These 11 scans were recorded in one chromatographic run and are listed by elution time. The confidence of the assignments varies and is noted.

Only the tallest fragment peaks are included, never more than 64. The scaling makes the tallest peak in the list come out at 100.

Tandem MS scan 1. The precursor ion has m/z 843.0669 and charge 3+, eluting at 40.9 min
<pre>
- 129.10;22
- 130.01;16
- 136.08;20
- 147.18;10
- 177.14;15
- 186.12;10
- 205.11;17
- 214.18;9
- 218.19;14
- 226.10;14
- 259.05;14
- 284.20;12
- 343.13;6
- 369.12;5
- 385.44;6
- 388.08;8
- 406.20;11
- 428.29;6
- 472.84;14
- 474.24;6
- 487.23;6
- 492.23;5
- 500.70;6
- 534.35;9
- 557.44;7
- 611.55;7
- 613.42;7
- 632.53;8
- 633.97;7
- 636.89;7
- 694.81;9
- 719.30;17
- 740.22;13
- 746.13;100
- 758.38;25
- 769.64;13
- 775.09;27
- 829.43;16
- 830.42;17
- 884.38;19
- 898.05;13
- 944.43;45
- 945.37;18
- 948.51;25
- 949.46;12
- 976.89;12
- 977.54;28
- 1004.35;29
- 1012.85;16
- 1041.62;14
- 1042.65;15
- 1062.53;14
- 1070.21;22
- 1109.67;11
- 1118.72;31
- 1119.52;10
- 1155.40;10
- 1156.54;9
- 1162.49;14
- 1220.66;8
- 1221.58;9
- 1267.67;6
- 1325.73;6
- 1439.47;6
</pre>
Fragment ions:
  129.10 y1-18
  136.08 immonium Y
  147.18 y1
  177.14 a2
  205.11 b2
  218.19 y2
  428.29 b5-18
  472.84 y9^2
  694.81 y20^3 or y13-18^2
  719.30 y7
  746.13 y22^3
  775.09 y23^3
  829.43 y8-18
  830.42 y8-17
  898.05 y17^2
  944.43 y9
  945.37 y9+i
  948.51 y18^2
  976.89 y19^2
  1041.62 y20^2
  1070.21 y21^2
  1109.67 y22-18^2
  1118.72 y22^2
  1155.40 b23^2
  1162.49 y23^2
  1220.66 y11
Best hit: GFSPGEGTSEGN[+0.9840]SVYLPKPSTSEAK
Est. probability: 80%
Other contenders: something unlisted, 20%
Neutral mass: 2526.179 Da

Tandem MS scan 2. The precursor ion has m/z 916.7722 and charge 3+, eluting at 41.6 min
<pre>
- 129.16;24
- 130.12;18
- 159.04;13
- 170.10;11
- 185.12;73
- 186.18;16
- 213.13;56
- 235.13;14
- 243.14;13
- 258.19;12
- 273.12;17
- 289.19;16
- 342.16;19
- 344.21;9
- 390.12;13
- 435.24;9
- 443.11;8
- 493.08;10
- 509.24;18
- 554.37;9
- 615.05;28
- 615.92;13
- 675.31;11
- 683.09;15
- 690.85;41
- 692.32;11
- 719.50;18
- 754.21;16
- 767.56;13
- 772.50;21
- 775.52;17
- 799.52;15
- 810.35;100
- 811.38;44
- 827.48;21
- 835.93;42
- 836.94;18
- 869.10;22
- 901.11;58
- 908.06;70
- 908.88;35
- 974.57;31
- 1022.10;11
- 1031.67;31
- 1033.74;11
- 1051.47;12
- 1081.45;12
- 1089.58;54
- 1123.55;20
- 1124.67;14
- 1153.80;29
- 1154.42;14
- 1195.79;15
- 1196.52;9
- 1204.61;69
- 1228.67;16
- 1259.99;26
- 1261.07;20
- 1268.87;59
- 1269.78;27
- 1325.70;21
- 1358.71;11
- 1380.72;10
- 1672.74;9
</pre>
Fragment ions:
  129.16 y1-18
  185.12 a2
  213.13 b2
  258.19 y2-18
  342.16 b3
  390.12 y3
  443.11 b4
  554.37 b5-18
  615.05 y11^2
  772.50 y14^2
  901.11 y16^2
  1031.67 y18^2
  1153.80 y20^2
  1228.67 y11
  1268.87 y22^2
  1672.74 y15
Best hit: VLETENNFEEGQ[+0.9840]EPSATRNLVNEK
Est. probability: 35%
Other contenders: VLETENNFEEGQEPSATRN[+0.9840]LVNEK, 30%; VLETEN[+0.9840]NFEEGQEPSATRNLVNEK, 5%; something unlisted, 30%
Neutral mass: 2747.295 Da

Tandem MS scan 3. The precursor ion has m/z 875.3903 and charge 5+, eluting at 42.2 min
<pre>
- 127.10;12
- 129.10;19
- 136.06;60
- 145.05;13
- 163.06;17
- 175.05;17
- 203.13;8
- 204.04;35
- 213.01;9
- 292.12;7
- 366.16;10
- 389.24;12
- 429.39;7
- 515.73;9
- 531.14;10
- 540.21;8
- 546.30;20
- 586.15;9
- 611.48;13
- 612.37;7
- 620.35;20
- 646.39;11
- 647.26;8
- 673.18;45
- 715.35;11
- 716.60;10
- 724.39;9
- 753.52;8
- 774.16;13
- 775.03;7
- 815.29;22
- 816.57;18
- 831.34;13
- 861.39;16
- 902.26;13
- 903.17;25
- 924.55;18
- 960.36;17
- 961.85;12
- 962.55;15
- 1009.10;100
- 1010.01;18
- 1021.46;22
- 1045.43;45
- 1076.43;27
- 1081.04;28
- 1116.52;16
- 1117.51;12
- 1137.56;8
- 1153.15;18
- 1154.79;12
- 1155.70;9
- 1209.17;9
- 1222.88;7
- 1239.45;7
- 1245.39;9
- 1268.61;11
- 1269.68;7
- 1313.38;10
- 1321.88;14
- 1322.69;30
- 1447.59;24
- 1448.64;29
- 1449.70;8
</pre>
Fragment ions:
  136.06 immonium Y
  175.05 y1
  203.13 b2
  389.24 y3
  546.30 b6
  620.35 b12^2
  646.39 y5
  815.29 b9
  861.39 y7
  924.55 y24^3
  960.36 y15^2
  1009.10 y16^2
  1021.46 y26^3
  1045.43 y27^3
  1076.43 b11
  1081.04 y18^2
  1116.52 y19^2
  1137.56 y29^3
  1209.17 y21^2
  1239.45 b12
  1268.61 y10
  1269.68 y10+i
  1321.88 y23^2
Best hit: DSGGKTPGDFNYAYQKPENAAGSPDEEDYDYESQEKTIR as its M+1 isotope
Est. probability: 98%
Backbone bonds with an ion: 19 of 38
Neutral mass: 4371.915 Da (M+1 peak)
Residues the ladder does not order: D1-S2, G3-T6, P7-D9, Y14-Q15, P17-E18, N19-A20, G22-S23, D25-Y29, D30-E32, S33-Q34, E35-K36, T37-I38

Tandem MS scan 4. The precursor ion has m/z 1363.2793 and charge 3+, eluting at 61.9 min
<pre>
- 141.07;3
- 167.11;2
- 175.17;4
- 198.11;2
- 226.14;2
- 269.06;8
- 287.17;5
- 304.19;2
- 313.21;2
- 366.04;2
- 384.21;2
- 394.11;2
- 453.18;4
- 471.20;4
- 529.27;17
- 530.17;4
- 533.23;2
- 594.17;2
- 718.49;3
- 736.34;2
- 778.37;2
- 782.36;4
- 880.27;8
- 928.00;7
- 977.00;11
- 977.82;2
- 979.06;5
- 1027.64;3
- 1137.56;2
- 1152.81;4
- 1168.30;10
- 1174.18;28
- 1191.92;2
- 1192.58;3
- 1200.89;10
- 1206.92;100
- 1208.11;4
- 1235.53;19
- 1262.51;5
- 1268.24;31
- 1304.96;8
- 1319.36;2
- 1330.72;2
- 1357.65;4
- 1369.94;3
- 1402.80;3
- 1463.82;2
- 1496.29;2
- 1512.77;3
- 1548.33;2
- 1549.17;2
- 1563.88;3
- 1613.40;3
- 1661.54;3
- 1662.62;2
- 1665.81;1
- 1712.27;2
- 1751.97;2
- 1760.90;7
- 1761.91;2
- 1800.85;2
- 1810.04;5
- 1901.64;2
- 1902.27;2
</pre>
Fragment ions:
  141.07 b2-18
  175.17 y1
  269.06 b3-18
  304.19 y2
  384.21 b4
  453.18 b5-18
  471.20 b5
  529.27 y4
  530.17 y4+i
  718.49 b8-18
  736.34 b8
  782.36 y7-18
  977.00 y17^2
  1027.64 y18^2
  1137.56 y10-18
  1168.30 y32-18^3
  1174.18 y32^3
  1200.89 y33-18^3 or y33-17^3
  1206.92 y33^3
  1235.53 y34^3
  1268.24 y35^3
  1402.80 y25^2
  1512.77 y27^2
  1548.33 y28^2
  1760.90 y32^2
  1901.64 y35^2
Best hit: ASQPSPPAQEAGYSTLAQSYTPDHPSELPEEPSSPQER plus a sodium ion in place of a proton (+21.982 Da), site not determined
Est. probability: 40%
Other contenders: something unlisted, 60%
Neutral mass: 4086.816 Da

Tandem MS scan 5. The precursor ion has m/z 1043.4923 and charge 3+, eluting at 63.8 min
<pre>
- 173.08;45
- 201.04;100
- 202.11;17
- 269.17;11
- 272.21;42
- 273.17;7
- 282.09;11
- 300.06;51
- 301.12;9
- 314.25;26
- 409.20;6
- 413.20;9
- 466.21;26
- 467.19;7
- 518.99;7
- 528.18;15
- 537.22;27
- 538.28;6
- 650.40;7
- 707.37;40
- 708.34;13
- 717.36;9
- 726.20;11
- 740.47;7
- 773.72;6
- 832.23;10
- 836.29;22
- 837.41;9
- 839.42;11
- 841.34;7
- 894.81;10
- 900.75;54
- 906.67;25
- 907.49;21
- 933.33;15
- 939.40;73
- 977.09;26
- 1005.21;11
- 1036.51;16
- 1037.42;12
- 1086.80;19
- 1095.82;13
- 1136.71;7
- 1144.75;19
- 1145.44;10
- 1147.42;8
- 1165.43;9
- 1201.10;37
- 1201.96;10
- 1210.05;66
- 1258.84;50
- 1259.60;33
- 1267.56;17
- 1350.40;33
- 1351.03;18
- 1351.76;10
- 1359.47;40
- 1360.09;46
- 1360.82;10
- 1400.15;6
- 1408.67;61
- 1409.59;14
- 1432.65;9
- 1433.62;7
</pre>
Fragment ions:
  173.08 a2
  201.04 b2
  269.17 y5^2
  272.21 y2
  314.25 b3
  409.20 y3
  466.21 y4
  467.19 y4+i
  518.99 y10^2
  537.22 y5
  538.28 y5+i
  650.40 y6
  707.37 y7
  708.34 y7+i
  836.29 y8
  837.41 y8+i
  839.42 y23^3
  841.34 b8
  906.67 y26-98^3 or y25^3
  933.33 b18-98^2 or y26-18^3
  939.40 y26^3 or y18-98^2
  977.09 y27^3
  1036.51 y10
  1037.42 y10+i
  1095.82 y20^2 or y21-98^2
  1144.75 y21^2
  1165.43 y11
  1210.05 y22^2
  1258.84 y23^2
  1267.56 b12
  1351.76 b26-18^2
  1360.09 y25^2
  1360.82 b26^2
Best hit: SLLPSDPMPSKNISLSS[+79.9663]EEEAEGLAGHPR
Est. probability: 40%
Other contenders: SLLPSDPMPSKNISLS[+79.9663]SEEEAEGLAGHPR, 30%; SLLPSDPMPSKNIS[+79.9663]LSSEEEAEGLAGHPR, 25%
Neutral mass: 3127.455 Da

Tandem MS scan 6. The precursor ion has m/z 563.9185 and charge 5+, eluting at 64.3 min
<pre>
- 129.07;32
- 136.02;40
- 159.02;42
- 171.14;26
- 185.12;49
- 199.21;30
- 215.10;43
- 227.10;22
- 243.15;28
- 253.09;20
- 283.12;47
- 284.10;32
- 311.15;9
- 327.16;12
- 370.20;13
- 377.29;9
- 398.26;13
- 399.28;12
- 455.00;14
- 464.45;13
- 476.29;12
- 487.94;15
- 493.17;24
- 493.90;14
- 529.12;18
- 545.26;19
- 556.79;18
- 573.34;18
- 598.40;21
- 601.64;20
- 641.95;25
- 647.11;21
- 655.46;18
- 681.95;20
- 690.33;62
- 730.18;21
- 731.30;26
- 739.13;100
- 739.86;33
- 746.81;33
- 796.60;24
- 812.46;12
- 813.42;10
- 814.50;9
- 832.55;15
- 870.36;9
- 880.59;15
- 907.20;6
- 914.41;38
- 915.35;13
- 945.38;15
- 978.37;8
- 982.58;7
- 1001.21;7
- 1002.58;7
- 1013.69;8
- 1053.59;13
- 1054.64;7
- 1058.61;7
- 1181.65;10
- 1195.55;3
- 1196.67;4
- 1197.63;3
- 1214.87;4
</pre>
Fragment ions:
  129.07 y1-18
  159.02 immonium W
  215.10 a2
  243.15 b2
  476.29 y4
  493.17 y13^3
  598.40 y10^2
  690.33 y12^2
  739.13 y13^2
  880.59 y15^2
  907.20 y16-18^2
  945.38 y8
  1001.21 y18^2
  1058.61 y9
  1195.55 y10
Best hit: LELETVKAVAPWPALHININKAEEK as its M+2 isotope
Est. probability: 90%
Backbone bonds with an ion: 9 of 24
Neutral mass: 2814.556 Da (M+2 peak)
Residues the ladder does not order: L1-E2, L3-K7, A8-A10, P11-W12, A14-L15, N18-K21, A22-K25

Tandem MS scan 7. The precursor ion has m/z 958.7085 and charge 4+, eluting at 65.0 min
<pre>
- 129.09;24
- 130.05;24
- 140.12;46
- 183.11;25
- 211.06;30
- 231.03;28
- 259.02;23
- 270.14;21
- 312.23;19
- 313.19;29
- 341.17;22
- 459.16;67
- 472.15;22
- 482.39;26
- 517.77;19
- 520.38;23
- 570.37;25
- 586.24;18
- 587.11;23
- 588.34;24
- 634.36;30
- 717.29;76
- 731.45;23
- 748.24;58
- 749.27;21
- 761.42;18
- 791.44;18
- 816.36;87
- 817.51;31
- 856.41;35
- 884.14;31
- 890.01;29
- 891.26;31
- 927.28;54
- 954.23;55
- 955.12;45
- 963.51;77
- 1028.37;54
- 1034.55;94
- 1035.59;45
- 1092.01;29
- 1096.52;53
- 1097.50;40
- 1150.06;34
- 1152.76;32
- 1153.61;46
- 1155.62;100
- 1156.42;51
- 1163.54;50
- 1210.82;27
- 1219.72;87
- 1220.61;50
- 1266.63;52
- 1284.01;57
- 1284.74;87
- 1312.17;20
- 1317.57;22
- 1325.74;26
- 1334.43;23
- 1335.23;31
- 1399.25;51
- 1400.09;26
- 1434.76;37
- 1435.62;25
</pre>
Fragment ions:
  129.09 y1-18
  130.05 y1-17 or b3^2
  231.03 a3
  259.02 b3
  459.16 y4
  472.15 b8^2
  482.39 y8^2
  517.77 y9^2
  520.38 b9^2
  570.37 y5-18
  588.34 y5
  717.29 y6
  731.45 y19^3 or b6-17
  748.24 b6
  749.27 b6+i
  761.42 y13^2
  816.36 y7
  817.51 y7+i
  954.23 precursor-18^4
  963.51 y8
  1028.37 y18^2
  1034.55 y9
  1035.59 y9+i
  1096.52 y19^2
  1152.76 y20^2 or b10
  1155.62 b20^2
  1163.54 y10
  1219.72 b21^2
  1266.63 b11
  1284.01 b22^2
  1325.74 b23-18^2
  1334.43 b23^2
  1399.25 b24^2
  1434.76 b25^2
Best hit: NGSFWRPPPLNPYLHGMSEEQETEAFVEEPSKK as its M+1 isotope
Est. probability: 90%
Backbone bonds with an ion: 17 of 32
Neutral mass: 3830.805 Da (M+1 peak)
Residues the ladder does not order: N1-S3, F4-R6, L10-N11, P12-L14, G16-E20, P30-K33

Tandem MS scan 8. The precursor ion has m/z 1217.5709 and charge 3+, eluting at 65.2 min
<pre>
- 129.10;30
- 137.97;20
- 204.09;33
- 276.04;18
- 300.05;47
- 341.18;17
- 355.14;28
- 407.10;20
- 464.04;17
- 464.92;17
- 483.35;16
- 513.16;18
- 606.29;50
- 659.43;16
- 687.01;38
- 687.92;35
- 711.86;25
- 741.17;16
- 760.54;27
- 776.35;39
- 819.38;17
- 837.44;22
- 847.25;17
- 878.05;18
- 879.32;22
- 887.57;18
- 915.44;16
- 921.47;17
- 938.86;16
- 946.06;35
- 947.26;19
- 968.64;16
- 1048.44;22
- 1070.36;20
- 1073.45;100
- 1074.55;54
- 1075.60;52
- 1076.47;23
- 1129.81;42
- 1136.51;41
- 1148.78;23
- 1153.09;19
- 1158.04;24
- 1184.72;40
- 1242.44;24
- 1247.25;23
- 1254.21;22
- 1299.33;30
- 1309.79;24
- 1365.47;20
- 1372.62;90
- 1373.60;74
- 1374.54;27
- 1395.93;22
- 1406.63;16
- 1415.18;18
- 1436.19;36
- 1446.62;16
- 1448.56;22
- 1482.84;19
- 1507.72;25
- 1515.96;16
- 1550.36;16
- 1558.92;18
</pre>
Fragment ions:
  276.04 y2
  483.35 b5-18
  606.29 y6
  687.01 y13^2
  760.54 y14^2
  776.35 b7
  847.25 y8
  1073.45 y10 or y20^2
  1372.62 y13
  1373.60 y13+i
  1446.62 b14
Best hit: INSSVKFPSGNTVDGYSSSDSFPSDPEQIGSSVTR as its M+2 isotope
Est. probability: 85%
Other contenders: something unlisted, 15%
Backbone bonds with an ion: 7 of 34
Neutral mass: 3649.691 Da (M+2 peak)
Residues the ladder does not order: I1-F7, P8-D14, G15-S21, P23-E27, Q28-I29, G30-V33, T34-R35

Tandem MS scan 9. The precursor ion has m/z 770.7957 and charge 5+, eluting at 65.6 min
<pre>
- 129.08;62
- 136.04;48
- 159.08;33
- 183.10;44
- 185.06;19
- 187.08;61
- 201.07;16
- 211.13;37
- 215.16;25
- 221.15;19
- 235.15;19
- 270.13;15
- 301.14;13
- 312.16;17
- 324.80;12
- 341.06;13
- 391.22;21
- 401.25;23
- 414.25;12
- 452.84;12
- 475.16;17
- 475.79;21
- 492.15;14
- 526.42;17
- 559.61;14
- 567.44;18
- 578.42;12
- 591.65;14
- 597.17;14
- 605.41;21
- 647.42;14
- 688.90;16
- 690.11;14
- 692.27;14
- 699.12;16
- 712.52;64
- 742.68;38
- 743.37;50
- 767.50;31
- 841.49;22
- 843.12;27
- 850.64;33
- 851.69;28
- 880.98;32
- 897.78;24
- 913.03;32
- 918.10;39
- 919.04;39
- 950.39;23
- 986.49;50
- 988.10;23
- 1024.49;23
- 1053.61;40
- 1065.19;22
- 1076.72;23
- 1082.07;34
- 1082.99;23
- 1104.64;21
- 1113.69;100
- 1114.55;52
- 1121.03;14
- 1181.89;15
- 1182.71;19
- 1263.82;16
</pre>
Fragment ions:
  136.04 immonium Y
  270.13 y2-18
  391.22 b3
  401.25 y3
  452.84 y7^2
  475.16 b4-17
  475.79 b9^2
  492.15 b4
  605.41 b5
  647.42 y5
  692.27 b6
  712.52 y12^2
  742.68 y19^3
  843.12 y21^3
  850.64 y14^2
  918.10 b24^3 or y23^3
  950.39 b9
  986.49 y25^3
  1024.49 y26^3
  1053.61 y27^3
  1065.19 y18^2
  1104.64 y19-18^2
  1113.69 y19^2
  1263.82 y21^2
Best hit: KYVTLSSNGFLLYHPSINDYIHSTHGKEMDLLR as its M+1 isotope
Est. probability: 98%
Backbone bonds with an ion: 15 of 32
Neutral mass: 3848.942 Da (M+1 peak)
Residues the ladder does not order: K1-V3, F10-L12, Y13-H14, S16-D19, Y20-I21, H22-G26, K27-E28, M29-D30, L31-R33

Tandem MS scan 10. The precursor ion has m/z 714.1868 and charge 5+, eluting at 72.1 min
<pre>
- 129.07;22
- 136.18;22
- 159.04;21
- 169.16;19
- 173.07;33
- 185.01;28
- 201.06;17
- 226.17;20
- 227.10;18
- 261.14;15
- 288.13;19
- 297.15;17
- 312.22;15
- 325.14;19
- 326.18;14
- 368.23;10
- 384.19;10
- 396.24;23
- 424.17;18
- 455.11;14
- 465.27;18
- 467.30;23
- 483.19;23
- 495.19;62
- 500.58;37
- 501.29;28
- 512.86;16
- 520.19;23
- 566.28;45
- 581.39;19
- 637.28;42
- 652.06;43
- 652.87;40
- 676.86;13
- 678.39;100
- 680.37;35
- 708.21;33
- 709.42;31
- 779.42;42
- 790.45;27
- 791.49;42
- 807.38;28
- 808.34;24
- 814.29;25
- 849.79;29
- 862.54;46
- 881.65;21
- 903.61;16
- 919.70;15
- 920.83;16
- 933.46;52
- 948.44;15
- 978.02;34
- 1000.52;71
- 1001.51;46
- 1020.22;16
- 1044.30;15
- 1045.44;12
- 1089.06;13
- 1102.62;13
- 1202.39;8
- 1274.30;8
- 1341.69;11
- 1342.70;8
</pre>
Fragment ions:
  159.04 b2
  288.13 y2
  384.19 b5
  465.27 b6-18
  483.19 b6
  637.28 b8
  652.06 y12^2
  708.21 b9
  779.42 y15^2 or a10
  790.45 y7
  807.38 b10
  903.61 y8 or b20-18^2
  1000.52 y9
  1001.51 y9+i
  1020.22 y20^2
  1089.06 y21^2
  1341.69 y13-18
  1342.70 y13-18+i
Best hit: ASAGPVPGAVVIAEGLHPSLPSPTGNSTPLGTSKEIR as its M+2 isotope
Est. probability: 98%
Backbone bonds with an ion: 12 of 36
Neutral mass: 3565.898 Da (M+2 peak)
Residues the ladder does not order: A1-S2, A3-P5, P7-G8, V11-L16, P18-G25, N26-T28, P29-L30, G31-E35, I36-R37

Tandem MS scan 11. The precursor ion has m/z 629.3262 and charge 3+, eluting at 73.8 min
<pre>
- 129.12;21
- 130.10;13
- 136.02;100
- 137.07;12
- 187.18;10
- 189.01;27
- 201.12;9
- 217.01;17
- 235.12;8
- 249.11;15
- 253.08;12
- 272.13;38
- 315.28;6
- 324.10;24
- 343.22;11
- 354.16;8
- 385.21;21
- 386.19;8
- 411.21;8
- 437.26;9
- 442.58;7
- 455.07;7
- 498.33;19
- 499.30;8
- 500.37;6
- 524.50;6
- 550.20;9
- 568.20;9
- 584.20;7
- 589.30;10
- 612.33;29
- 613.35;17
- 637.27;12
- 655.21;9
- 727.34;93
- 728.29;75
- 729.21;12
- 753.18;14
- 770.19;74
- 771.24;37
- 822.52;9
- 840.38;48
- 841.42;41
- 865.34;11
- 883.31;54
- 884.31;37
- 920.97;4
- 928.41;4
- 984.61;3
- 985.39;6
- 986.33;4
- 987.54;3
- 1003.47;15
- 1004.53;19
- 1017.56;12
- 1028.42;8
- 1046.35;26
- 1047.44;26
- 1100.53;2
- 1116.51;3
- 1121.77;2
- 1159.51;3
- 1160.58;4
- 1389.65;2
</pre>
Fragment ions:
  136.02 immonium Y
  253.08 b2
  272.13 y2
  354.16 b3
  385.21 y3
  442.58 b8^2
  455.07 b4
  498.33 y4
  499.30 y4+i
  550.20 b5-18
  568.20 b5
  612.33 y5
  637.27 b6-18
  655.21 b6
  727.34 y6
  770.19 b7
  771.24 b7+i
  840.38 y7
  865.34 b8-18
  883.31 b8
  884.31 b8+i
  1003.47 y8
  1028.42 b9-18
  1046.35 b9
  1116.51 y9
  1159.51 b10
Best hit: DHTTLSDIYLN[+0.9840]NIIPR
Est. probability: 55%
Other contenders: DHTTLSDIYLNN[+0.9840]IIPR, 45%
Neutral mass: 1884.957 Da

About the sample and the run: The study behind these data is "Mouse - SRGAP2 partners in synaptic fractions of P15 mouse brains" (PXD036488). The biological source of the sample is Mus musculus. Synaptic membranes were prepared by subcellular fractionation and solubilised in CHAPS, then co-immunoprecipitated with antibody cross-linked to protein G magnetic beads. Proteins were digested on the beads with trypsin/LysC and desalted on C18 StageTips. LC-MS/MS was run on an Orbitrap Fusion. Sample conditions: strain: Swiss; material: brain synaptic membrane fraction; time: postnatal day 15; extract: co-immunoprecipitation, on-bead tryptic digest. The digest was prepared with trypsin. Mass spectrometer: Orbitrap Fusion. Fragmentation method: HCD. MS2 resolution: low (0.5 m/z tolerance).